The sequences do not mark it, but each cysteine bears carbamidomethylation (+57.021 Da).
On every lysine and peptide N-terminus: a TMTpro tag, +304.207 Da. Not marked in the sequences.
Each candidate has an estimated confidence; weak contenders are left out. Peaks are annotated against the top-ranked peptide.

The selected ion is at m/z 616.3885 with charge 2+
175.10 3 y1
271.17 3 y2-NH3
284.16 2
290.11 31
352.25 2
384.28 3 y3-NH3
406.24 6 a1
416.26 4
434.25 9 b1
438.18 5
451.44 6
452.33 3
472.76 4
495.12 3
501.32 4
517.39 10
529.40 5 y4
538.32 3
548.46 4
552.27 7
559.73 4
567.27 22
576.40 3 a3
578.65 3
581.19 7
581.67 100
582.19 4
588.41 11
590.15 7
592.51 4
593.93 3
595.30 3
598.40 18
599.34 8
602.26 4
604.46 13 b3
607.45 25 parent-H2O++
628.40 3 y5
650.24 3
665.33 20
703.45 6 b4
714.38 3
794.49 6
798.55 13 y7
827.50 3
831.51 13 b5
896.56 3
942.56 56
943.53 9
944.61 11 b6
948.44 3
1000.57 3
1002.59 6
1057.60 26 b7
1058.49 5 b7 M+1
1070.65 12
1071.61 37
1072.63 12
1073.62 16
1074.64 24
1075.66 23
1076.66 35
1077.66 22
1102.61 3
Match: EGLVQLLR - 90%
Modified residues: only the fixed ones
Monoisotopic mass: 1230.7621 Da
Precursor error: +0.3 ppm
Share of listed intensity explained: 20%
Bond coverage: 6 of 7
Measured neutral mass: 1230.762 Da

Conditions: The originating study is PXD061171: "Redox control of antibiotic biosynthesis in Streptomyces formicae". Material from Streptomyces formicae was analysed. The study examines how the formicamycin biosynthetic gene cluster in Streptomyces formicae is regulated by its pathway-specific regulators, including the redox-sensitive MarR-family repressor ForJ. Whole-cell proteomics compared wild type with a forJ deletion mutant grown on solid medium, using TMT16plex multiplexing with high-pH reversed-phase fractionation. Sample conditions: material: whole-cell biomass; medium: SFM agar; time: 5 days growth. The digesting enzyme was trypsin. Acquired on Orbitrap Eclipse with CID. Expect fragment mass errors of up to 0.5 m/z.